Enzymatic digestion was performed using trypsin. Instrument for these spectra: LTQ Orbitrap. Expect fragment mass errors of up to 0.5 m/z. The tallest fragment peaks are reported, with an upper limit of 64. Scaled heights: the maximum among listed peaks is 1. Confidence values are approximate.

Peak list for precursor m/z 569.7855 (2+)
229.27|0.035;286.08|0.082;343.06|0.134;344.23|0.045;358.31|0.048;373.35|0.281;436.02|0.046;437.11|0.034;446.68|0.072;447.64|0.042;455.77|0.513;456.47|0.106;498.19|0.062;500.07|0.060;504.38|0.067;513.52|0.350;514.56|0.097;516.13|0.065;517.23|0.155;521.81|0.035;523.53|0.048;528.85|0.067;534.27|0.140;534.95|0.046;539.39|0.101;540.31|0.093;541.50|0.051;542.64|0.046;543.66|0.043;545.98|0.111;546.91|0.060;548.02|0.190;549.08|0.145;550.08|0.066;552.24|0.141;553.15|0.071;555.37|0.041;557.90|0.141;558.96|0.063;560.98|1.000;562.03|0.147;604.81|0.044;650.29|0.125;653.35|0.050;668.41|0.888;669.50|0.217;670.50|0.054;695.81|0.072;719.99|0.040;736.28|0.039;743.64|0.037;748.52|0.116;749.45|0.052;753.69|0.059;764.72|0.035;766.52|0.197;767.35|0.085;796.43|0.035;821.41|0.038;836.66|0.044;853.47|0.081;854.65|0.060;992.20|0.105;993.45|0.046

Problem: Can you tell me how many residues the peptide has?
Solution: The peptide is 11 residues long.

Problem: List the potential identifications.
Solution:
#1 (ac)-ADGGKPPTPEK, almost certain, 99%

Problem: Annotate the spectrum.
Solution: b2 at 229.27, b3 at 286.08, b4 at 343.06, y3 at 373.35, y9 2+ at 455.77, y10 2+ at 513.52, prec-H2O 2+ at 560.98, y6-H2O at 650.29, y6 at 668.41, y6 iso1 at 669.50, b8 at 766.52, b8 iso1 at 767.35, y7 at 796.43, y8 at 853.47

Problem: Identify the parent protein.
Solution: DEAD-box ATP-dependent RNA helicase 38 (Os03g0158200, Q10RI7), residues 2 to 12 (other genes whose proteins hold it: 1).